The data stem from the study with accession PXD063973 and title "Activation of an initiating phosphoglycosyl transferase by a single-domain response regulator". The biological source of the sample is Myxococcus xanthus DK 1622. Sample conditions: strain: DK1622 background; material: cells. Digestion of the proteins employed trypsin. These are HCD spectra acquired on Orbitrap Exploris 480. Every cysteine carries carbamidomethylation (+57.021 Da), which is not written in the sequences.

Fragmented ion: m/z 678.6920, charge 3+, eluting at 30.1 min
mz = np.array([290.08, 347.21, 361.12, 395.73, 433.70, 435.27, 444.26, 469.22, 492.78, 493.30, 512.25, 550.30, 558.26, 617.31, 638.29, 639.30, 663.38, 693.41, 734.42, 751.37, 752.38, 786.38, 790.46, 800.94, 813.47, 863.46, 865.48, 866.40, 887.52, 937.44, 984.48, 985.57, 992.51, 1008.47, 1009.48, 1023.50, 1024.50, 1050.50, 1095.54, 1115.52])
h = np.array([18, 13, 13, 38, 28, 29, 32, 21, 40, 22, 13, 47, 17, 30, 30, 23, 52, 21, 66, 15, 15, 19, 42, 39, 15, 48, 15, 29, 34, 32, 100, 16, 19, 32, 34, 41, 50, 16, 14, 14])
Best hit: SSSATPPFGFAPPPPPPVQR
Confidence: 90%
Other contenders: -
Modified residues: none | Elemental formula: C95H140N24O26 | Error: +8.4 ppm | Share of listed intensity explained: 26% | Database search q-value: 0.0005 | Protein match: ATP-dependent protease ATPase subunit HslU (hslU, Q1D801) | Location: 142-161 | Taxon: Myxococcus xanthus | Stretches of unproven order: S1-T5, P6-A11, P15-R20
Labelled peaks: 790.46 y7, 492.78 y9 2+, 800.94 y15 2+, 395.73 y7 2+, 887.52 y8, 444.26 y8 2+, 617.31 internal PPFGFA, 693.41 y6, 1050.50 b11, 347.21 y6 2+
Probable co-eluting peptide: TAHQAEIDAACEAIDFIR/3 at m/z 677.66, with 435.27 y3, 550.30 y4, 638.29 b6, 663.38 y5, 734.42 y6, 751.37 b7, 863.46 y7, 866.40 b8, 937.44 b9, 1008.47 b10, 1023.50 y8